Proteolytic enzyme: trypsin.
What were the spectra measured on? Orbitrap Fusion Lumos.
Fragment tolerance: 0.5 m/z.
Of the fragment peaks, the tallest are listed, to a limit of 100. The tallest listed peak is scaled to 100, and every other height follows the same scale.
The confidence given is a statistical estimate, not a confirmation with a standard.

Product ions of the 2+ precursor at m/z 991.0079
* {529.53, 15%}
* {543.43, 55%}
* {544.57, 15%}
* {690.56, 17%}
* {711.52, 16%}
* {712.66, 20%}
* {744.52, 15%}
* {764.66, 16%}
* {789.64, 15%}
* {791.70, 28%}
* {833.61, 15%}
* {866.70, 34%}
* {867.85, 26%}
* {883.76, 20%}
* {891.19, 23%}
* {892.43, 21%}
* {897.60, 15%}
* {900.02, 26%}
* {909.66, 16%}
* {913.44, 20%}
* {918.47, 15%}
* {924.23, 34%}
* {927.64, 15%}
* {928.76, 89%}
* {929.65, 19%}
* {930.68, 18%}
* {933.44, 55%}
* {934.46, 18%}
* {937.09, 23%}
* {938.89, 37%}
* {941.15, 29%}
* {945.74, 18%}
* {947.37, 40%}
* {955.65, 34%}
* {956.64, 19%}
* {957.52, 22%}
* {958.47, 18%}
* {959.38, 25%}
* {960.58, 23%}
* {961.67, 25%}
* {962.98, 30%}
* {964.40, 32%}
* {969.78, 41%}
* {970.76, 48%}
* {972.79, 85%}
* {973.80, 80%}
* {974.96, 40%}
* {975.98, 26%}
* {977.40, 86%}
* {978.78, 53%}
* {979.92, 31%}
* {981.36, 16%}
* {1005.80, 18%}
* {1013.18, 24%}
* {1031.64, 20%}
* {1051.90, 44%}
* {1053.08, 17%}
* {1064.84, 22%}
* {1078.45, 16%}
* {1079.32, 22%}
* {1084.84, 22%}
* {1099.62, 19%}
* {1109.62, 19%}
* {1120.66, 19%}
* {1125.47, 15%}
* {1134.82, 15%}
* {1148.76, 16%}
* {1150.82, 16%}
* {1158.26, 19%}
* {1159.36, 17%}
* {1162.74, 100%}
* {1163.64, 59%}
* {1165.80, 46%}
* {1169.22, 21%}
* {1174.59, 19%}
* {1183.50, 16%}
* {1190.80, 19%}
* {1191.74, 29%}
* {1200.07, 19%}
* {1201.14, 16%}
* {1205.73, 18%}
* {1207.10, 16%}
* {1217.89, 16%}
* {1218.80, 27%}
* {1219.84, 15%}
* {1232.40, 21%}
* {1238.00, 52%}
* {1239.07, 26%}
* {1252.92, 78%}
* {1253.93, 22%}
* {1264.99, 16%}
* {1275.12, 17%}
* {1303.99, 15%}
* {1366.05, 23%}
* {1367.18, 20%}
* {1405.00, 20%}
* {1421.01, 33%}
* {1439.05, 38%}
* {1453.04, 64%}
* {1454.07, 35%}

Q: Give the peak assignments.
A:
y4: 543.43
y5: 690.56
y6: 791.70
y7: 938.89
y8: 1051.90
y9: 1165.80
y10: 1252.92
y11: 1366.05
y12: 1453.04
b5: 529.53
b11: 1190.80
b13: 1439.05
b7-H2O: 711.52
b7-NH3: 712.66
y4 isotope: 544.57
y8 isotope: 1053.08
y10 isotope: 1253.93
y11 isotope: 1367.18
y12 isotope: 1454.07

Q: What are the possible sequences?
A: ESVNVSLSNLM(ox)TFPWIK
Match confidence: 99%

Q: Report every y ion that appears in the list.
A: y4, y5, y6, y7, y8, y9, y10, y11 and y12.